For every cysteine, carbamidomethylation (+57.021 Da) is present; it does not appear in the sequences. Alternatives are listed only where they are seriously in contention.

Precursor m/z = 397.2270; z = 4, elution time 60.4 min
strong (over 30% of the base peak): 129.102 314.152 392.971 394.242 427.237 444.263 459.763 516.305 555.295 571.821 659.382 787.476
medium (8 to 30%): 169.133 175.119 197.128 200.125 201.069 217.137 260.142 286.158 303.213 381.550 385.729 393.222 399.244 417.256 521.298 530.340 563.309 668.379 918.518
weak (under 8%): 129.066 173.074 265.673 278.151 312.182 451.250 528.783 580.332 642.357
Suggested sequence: not identified

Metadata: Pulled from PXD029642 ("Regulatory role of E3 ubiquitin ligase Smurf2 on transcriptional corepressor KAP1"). The sample under study is from Homo sapiens. Experimental condition: strain: HEK293T; material: cells; genotype: FLAG-KAP1 overexpression. Proteins were subjected to digestion with trypsin. The instrument in this experiment was Q Exactive; ions were fragmented by HCD.